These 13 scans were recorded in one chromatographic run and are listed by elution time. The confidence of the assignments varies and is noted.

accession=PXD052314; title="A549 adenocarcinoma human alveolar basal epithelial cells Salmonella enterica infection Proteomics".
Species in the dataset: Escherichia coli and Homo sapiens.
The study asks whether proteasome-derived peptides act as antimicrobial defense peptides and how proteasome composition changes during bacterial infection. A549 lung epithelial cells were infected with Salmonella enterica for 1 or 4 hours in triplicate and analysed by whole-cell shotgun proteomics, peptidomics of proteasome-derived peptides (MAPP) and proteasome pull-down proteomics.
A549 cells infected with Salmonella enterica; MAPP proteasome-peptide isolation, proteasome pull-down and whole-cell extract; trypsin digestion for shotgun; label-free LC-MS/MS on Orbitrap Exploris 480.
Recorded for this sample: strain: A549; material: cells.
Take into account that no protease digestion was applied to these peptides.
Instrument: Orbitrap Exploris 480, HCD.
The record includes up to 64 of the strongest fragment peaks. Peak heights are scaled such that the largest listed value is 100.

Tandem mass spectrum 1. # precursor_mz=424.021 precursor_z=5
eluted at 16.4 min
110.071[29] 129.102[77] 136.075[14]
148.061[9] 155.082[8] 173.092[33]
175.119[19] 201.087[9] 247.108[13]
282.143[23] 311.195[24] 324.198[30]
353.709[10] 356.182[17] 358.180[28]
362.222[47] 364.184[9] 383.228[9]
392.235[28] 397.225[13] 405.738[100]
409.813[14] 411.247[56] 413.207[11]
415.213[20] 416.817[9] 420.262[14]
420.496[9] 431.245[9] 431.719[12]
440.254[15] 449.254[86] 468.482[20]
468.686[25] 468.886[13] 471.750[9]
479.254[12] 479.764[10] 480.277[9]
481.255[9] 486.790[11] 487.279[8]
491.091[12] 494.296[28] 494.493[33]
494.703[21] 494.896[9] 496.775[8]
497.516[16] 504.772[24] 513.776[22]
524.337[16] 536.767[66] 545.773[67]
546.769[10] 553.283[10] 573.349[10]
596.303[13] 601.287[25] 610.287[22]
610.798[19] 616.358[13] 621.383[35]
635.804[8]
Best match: EHRAPRDLDESSGVRHVR
Assignment confidence: 0.90
Alternative assignments: none found
Modifications: none | Explained intensity: 43% | Bonds covered: 7 of 17 | Protein: E3 ubiquitin-protein ligase KCMF1 (KCMF1, Q9P0J7) | Observed mass: 2115.069 Da
Peak assignments: imm. H 110.071 | y1 175.119 | y6-NH3(2+) 353.709 | y6(2+) 362.222 | b9(3+) 364.184 | y7-NH3(2+) 397.225 | y7(2+) 405.738 | y3 411.247 | b7(2+) 431.719 | y8-H2O(2+) 440.254 | y8(2+) 449.254 | b8-H2O(2+) 479.254 | y9-H2O(2+) 504.772 | y9(2+) 513.776 | b9-H2O(2+) 536.767 | b9(2+) 545.773 | b10-H2O(2+) 601.287

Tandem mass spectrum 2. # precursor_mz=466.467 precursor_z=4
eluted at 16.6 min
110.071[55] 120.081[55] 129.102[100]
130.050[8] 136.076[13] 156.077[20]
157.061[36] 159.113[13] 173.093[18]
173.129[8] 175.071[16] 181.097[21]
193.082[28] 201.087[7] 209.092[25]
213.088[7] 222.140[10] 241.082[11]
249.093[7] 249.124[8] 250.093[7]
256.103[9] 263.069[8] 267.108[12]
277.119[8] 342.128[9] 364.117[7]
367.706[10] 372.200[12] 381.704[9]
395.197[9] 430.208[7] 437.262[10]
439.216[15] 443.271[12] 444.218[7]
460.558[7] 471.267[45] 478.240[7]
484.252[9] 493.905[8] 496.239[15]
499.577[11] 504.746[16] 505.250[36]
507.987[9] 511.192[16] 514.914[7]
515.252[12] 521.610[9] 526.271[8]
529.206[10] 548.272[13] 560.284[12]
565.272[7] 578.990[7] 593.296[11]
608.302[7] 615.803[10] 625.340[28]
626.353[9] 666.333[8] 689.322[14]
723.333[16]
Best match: QRSVPGHDNKM(+15.99)QFESS
Assignment confidence: 0.99
Alternative assignments: none found
Modifications: oxidation on M11 | Explained intensity: 33% | Bonds covered: 8 of 15 | Protein: Interleukin-18 (IL18, Q14116) | Observed mass: 1861.839 Da
Peak assignments: imm. H 110.071 | imm. F 120.081 | y2-H2O 175.071 | y2 193.082 | b3 372.200 | b7(2+) 381.704 | b8-H2O(2+) 430.208 | b8(2+) 439.216 | a4 443.271 | b4 471.267 | b9(2+) 496.239 | b10(2+) 560.284 | b6 625.340 | b12-NH3(2+) 689.322

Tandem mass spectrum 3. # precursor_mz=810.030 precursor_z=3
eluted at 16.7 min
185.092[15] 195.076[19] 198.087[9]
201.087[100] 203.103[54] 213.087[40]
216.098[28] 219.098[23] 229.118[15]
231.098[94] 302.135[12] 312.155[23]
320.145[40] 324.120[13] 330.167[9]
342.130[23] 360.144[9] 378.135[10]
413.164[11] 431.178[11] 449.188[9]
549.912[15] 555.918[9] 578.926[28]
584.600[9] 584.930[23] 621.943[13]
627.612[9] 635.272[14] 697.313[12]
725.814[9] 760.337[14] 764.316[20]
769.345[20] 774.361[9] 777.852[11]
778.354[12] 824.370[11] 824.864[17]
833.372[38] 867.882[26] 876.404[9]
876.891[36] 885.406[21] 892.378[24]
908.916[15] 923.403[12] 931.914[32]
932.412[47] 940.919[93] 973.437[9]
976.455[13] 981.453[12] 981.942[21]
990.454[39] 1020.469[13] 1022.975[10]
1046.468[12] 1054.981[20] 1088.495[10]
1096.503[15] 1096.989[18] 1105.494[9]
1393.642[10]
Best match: TEM(+15.99)KEEQKSNTAGSQSQVETEA
Assignment confidence: 0.99
Alternative assignments: none found
Modifications: oxidation on M3 | Explained intensity: 79% | Bonds covered: 14 of 21 | Protein: Peptidyl-prolyl cis-trans isomerase FKBP4 (FKBP4, Q02790) | Observed mass: 2427.068 Da
Peak assignments: NT-H2O internal 198.087 | y2-H2O 201.087 | a2 203.103 | b2-H2O 213.087 | NT internal 216.098 | y2 219.098 | VE internal 229.118 | b2 231.098 | y3-H2O 302.135 | VET-H2O internal 312.155 | y3 320.145 | VET internal 330.167 | ETE-H2O internal 342.130 | ETE internal 360.144 | b3 378.135 | y4-H2O 431.178 | y4 449.188 | b5 635.272 | b12(2+) 697.313 | b14-H2O(2+) 760.337 | b6 764.316 | b14(2+) 769.345 | b15-H2O(2+) 824.370 | b15-NH3(2+) 824.864 | b15(2+) 833.372 | b16-H2O(2+) 867.882 | b16(2+) 876.891 | b7 892.378 | b17-H2O(2+) 931.914 | b17-NH3(2+) 932.412 | b17(2+) 940.919 | b18-H2O(2+) 981.453 | b18-NH3(2+) 981.942 | b18(2+) 990.454 | b8 1020.469 | b19-NH3(2+) 1046.468 | b19(2+) 1054.981 | y11-H2O 1088.495 | b20-H2O(2+) 1096.503 | b20-NH3(2+) 1096.989 | b20(2+) 1105.494 | b12 1393.642

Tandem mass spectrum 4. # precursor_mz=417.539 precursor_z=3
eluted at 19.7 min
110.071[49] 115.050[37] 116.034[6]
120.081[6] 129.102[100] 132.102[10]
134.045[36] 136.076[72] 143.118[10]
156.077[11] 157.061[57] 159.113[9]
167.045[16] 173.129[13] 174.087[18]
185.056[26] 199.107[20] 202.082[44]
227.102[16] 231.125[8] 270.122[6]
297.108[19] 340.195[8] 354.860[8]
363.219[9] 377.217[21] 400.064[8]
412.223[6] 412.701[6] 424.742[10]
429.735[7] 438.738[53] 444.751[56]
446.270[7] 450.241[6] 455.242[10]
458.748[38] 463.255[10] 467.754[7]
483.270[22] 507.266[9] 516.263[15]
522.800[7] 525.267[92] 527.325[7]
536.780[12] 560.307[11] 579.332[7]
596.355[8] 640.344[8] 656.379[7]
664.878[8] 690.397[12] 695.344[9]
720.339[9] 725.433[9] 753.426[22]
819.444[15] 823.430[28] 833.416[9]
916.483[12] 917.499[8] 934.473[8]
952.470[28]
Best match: SNPEKRELYD
Assignment confidence: 0.99
Alternative assignments: none found
Modifications: none | Explained intensity: 34% | Bonds covered: 5 of 9 | Protein: DnaJ homolog subfamily A member 2 (DNAJA2, O60884) | Observed mass: 1249.595 Da
Peak assignments: y1-H2O 116.034 | y1 134.045 | imm. Y 136.076 | a2 174.087 | b2-NH3 185.056 | b2 202.082 | y2 297.108 | y6(2+) 412.223 | b7-NH3(2+) 412.701 | y8-H2O(2+) 516.263 | y8(2+) 525.267 | PEKRE internal 640.344 | PEKREL internal 753.426 | y6 823.430 | y7 952.470

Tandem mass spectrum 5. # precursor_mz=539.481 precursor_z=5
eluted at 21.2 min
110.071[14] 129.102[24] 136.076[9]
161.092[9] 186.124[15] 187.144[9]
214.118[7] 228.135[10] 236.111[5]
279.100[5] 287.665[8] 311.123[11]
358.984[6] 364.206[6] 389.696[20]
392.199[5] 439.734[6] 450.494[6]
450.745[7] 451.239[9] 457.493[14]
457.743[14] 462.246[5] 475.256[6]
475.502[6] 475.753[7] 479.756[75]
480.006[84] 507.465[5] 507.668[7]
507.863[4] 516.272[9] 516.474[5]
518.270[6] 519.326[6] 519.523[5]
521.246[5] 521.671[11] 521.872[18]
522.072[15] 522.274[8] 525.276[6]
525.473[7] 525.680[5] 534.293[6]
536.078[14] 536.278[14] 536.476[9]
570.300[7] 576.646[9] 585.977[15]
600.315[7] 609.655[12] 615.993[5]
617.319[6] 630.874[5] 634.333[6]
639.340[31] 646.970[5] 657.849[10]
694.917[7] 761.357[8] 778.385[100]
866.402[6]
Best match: RYKSQDPRNPHNDRFVLSKGHAA
Assignment confidence: 0.60
Alternative assignments: none found
Observed mass: 2692.369 Da
Peak assignments: imm. H 110.071 | imm. Y 136.076 | y2 161.092 | b6(2+) 389.696 | b8(2+) 516.272 | b4-NH3 518.270 | precursor-NH3(5+) 536.078 | precursor-NH3(5+) isotope 536.278 | precursor-NH3(5+) 2nd isotope 536.476 | y6 570.300 | y17(3+) 639.340 | y12(2+) 657.849 | b6-NH3 761.357 | b6 778.385

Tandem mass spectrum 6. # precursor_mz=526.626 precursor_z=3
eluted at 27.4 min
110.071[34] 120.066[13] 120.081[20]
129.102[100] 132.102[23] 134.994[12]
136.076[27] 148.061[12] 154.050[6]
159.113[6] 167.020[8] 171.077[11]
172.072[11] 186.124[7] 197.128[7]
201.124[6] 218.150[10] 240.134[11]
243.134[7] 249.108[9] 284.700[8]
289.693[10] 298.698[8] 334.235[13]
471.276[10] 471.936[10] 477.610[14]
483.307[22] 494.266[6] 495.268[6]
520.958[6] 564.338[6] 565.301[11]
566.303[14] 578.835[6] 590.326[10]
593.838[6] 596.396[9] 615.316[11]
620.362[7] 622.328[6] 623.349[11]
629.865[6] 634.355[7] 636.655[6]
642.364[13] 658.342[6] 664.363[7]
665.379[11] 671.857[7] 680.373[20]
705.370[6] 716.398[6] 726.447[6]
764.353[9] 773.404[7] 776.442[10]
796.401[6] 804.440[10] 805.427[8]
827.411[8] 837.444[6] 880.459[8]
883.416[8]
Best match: RTPKIVSGKDYNVT
Assignment confidence: 0.90
Alternative assignments: none found
Modifications: none | Explained intensity: 20% | Bonds covered: 6 of 13 | Protein: L-lactate dehydrogenase A chain (LDHA, P00338) | Observed mass: 1576.856 Da
Peak assignments: y1 120.066 | imm. Y 136.076 | y2-H2O 201.124 | b5-H2O(2+) 289.693 | b5(2+) 298.698 | b4 483.307 | precursor-NH3(3+) 520.958 | b5 596.396 | b11(2+) 623.349 | b12-NH3(2+) 671.857 | b12(2+) 680.373 | y8 883.416

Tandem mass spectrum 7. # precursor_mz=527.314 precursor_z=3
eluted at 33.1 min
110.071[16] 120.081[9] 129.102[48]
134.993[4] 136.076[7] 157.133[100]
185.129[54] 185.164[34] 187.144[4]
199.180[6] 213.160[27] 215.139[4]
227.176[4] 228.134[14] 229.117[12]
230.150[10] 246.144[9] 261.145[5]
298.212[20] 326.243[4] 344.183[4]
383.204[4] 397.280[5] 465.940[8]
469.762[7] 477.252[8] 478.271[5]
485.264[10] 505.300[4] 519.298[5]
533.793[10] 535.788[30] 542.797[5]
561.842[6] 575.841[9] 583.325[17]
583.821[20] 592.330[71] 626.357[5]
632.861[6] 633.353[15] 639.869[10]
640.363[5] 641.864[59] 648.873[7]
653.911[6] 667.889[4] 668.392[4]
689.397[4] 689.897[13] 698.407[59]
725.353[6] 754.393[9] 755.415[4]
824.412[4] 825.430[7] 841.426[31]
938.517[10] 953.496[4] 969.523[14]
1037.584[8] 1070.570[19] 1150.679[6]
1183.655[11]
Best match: AIIVLTKSGRSAHQV
Assignment confidence: 0.99
Alternative assignments: none found
Modifications: none | Explained intensity: 76% | Bonds covered: 9 of 14 | Protein: Pyruvate kinase PKM (PKM, P14618) | Observed mass: 1578.920 Da
Peak assignments: imm. H 110.071 | a2 157.133 | b2 185.129 | IV-CO internal 185.164 | LT-CO internal 187.144 | II-CO internal 199.180 | IV internal 213.160 | LT internal 215.139 | II internal 227.176 | y2-H2O 228.134 | y2-NH3 229.117 | TK internal 230.150 | y2 246.144 | b3 298.212 | IIV internal 326.243 | y3 383.204 | b4 397.280 | y13(3+) 465.940 | y9(2+) 485.264 | y10(2+) 535.788 | y11-H2O(2+) 583.325 | y11-NH3(2+) 583.821 | y11(2+) 592.330 | y12-H2O(2+) 632.861 | y12-NH3(2+) 633.353 | y12(2+) 641.864 | y13-H2O(2+) 689.397 | y13-NH3(2+) 689.897 | y13(2+) 698.407 | y7 754.393 | y8 841.426 | y9 969.523 | y10 1070.570 | y11 1183.655

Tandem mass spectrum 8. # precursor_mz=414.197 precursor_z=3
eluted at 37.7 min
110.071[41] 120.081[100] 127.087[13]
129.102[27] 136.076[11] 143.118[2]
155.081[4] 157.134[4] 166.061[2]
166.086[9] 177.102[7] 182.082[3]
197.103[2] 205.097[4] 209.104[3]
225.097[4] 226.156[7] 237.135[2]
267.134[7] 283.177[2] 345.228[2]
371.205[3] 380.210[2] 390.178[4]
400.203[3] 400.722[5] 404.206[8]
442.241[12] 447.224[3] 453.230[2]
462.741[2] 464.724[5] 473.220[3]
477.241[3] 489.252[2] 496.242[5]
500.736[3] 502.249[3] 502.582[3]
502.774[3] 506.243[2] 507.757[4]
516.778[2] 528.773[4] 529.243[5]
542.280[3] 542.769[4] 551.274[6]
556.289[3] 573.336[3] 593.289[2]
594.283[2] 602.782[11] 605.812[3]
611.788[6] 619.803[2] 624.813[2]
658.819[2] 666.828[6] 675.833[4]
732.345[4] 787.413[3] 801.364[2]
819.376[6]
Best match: DRVAM(+15.99)YVHAY
Assignment confidence: 0.99
Alternative assignments: none found
Modifications: oxidation on M5 | Explained intensity: 21% | Bonds covered: 5 of 9 | Protein: Proteasome subunit alpha type-3 (PSMA3, P25788) | Observed mass: 1239.569 Da
Peak assignments: imm. H 110.071 | imm. Y 136.076 | b3-H2O(2+) 177.102 | y1 182.082 | b3 371.205 | y3 390.178 | b4 442.241 | y4 489.252 | b7-CH4SO 787.413

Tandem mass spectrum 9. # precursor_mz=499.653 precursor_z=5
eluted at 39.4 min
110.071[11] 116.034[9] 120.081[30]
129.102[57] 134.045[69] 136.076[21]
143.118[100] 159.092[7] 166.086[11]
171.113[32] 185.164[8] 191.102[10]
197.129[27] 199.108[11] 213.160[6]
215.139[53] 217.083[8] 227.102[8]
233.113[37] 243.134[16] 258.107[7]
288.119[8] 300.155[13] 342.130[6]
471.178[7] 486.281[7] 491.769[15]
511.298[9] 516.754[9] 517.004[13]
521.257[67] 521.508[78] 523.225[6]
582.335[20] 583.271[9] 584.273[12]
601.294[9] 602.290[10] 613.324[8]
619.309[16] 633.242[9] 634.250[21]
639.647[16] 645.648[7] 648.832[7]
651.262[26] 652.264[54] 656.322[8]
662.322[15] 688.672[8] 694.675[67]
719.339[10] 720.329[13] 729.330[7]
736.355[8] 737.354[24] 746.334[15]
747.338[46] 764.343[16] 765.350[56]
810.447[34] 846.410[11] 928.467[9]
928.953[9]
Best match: GLELPEDEEEKKKMEESKAKF
Assignment confidence: 0.90
Alternative assignments: none found
Modifications: none | Explained intensity: 23% | Bonds covered: 6 of 20 | Protein: Heat shock protein HSP 90-beta (HSP90AB1, P08238) | Observed mass: 2493.229 Da
Peak assignments: imm. F 120.081 | a2 143.118 | y1 166.086 | b2 171.113 | b3 300.155 | PED internal 342.130 | y15(3+) 619.309 | y16(3+) 662.322 | y17(3+) 694.675 | b7-H2O 736.355 | y15(2+) 928.467

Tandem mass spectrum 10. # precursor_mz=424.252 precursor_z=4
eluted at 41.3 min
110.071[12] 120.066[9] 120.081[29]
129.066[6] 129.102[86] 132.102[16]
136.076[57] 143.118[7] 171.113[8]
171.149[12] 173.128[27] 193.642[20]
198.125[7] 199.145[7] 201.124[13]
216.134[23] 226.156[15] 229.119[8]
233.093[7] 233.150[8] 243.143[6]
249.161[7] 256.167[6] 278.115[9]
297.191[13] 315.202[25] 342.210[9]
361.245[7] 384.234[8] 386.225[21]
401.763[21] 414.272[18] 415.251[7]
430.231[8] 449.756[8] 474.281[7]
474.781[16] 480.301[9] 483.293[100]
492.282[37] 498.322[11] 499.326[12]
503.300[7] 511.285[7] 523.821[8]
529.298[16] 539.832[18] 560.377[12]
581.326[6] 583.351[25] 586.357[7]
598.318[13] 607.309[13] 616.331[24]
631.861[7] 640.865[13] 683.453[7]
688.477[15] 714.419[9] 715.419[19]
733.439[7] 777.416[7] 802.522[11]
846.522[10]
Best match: SKVVDSLYNKAKKLT
Assignment confidence: 0.99
Alternative assignments: none found
Modifications: none | Explained intensity: 53% | Bonds covered: 12 of 14 | Protein: 26S proteasome non-ATPase regulatory subunit 11 (PSMD11, O00231) | Observed mass: 1692.979 Da
Peak assignments: y1 120.066 | imm. Y 136.076 | VV-CO internal 171.149 | SL-CO internal 173.128 | b2-H2O 198.125 | VV internal 199.145 | SL internal 201.124 | b2 216.134 | y2 233.150 | YN internal 278.115 | b3-H2O 297.191 | b3 315.202 | y3 361.245 | y7(2+) 401.763 | b4 414.272 | y8-NH3(2+) 474.781 | y8(2+) 483.293 | b5-H2O 511.285 | b5 529.298 | y9(2+) 539.832 | y5 560.377 | y10(2+) 583.351 | b6-H2O 598.318 | b6 616.331 | y11-H2O(2+) 631.861 | y11(2+) 640.865 | y6 688.477 | y7 802.522

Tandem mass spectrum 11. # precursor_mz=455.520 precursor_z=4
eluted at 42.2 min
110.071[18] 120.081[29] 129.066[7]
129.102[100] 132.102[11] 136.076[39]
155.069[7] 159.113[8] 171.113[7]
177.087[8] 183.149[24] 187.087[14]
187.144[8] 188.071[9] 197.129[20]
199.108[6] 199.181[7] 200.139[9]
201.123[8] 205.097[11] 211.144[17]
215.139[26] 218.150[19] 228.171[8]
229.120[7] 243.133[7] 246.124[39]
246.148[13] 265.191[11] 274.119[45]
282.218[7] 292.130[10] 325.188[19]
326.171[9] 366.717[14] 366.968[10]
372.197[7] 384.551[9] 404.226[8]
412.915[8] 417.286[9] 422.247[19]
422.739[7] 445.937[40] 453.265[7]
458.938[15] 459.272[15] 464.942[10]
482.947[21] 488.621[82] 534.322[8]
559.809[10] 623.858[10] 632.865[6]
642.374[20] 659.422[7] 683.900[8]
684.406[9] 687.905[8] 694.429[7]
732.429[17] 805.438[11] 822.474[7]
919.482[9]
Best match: EIIPFRVAAYNKAKKA
Assignment confidence: 0.90
Alternative assignments: none found
Modifications: none | Explained intensity: 32% | Bonds covered: 7 of 15 | Protein: Bifunctional 3'-phosphoadenosine 5'-phosphosulfate synthase 2 (PAPSS2, O95340) | Observed mass: 1818.051 Da
Peak assignments: imm. F 120.081 | imm. Y 136.076 | y2-H2O 200.139 | y2-NH3 201.123 | a2 215.139 | y2 218.150 | b2 243.133 | y13(4+) 366.717 | y13(4+) isotope 366.968 | y4 417.286 | b4 453.265 | y13(3+) 488.621 | PFRVAA internal 642.374 | y6 659.422 | y12(2+) 683.900 | y12(2+) isotope 684.406 | y13(2+) 732.429 | y7 822.474

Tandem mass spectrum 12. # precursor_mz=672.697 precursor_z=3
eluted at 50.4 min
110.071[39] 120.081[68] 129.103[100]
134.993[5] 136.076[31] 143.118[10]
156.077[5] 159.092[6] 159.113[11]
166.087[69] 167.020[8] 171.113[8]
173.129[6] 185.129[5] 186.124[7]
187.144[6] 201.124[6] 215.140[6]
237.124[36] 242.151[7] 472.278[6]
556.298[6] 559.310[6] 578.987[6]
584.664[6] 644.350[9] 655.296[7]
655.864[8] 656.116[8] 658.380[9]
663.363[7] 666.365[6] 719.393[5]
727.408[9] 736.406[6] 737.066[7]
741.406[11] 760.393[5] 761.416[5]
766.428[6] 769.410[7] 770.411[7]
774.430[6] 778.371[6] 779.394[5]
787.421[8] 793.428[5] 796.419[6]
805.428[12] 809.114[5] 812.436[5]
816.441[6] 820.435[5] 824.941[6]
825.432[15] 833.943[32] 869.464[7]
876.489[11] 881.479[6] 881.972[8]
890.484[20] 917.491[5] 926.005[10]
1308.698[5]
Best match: KTEISVESKHQTLQGLAF
Assignment confidence: 0.99
Alternative assignments: none found
Modifications: none | Explained intensity: 54% | Bonds covered: 9 of 17 | Protein: Twinfilin-2 (TWF2, Q6IBS0) | Observed mass: 2015.069 Da
Peak assignments: imm. H 110.071 | imm. F 120.081 | GL-CO internal 143.118 | y1 166.087 | GL internal 171.113 | IS-CO internal 173.129 | LA internal 185.129 | TL-CO internal 187.144 | IS internal 201.124 | TL internal 215.140 | y2 237.124 | LQ internal 242.151 | b4 472.278 | b5 559.310 | b6 658.380 | b13(2+) 741.406 | b7-H2O 769.410 | b7 787.421 | b14(2+) 805.428 | b15-H2O(2+) 824.941 | b15-NH3(2+) 825.432 | b15(2+) 833.943 | b16-H2O(2+) 881.479 | b16-NH3(2+) 881.972 | b16(2+) 890.484 | b17-NH3(2+) 917.491 | b17(2+) 926.005

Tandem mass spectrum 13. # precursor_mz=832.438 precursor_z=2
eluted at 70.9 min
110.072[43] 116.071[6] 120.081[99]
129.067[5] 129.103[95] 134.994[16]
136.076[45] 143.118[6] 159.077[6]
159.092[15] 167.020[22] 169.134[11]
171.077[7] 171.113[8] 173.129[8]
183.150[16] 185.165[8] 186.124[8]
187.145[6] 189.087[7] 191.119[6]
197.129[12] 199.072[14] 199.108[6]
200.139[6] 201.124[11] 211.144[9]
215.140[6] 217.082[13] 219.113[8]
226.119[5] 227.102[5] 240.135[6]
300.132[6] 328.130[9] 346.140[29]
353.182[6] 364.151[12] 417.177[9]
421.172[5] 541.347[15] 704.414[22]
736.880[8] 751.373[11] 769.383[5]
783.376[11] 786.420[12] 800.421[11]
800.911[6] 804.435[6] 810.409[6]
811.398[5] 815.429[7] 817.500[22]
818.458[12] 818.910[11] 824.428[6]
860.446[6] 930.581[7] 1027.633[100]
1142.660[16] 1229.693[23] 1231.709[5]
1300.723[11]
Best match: ESFASDPILYRPVAV
Assignment confidence: 0.99
Alternative assignments: none found
Modifications: none | Explained intensity: 54% | Bonds covered: 9 of 14 | Protein: Pyruvate kinase PKM (PKM, P14618) | Observed mass: 1662.861 Da
Peak assignments: imm. F 120.081 | imm. Y 136.076 | AS internal 159.077 | PV-CO internal 169.134 | y2-H2O 171.113 | PI-CO internal 183.150 | a2 189.087 | FA-CO internal 191.119 | PV internal 197.129 | b2-H2O 199.072 | PI internal 211.144 | b2 217.082 | FA internal 219.113 | b3-H2O 346.140 | b3 364.151 | b4-H2O 417.177 | FASD internal 421.172 | y5 541.347 | y6 704.414 | y7 817.500 | y8 930.581 | y9 1027.633 | y10 1142.660 | y11 1229.693 | y12 1300.723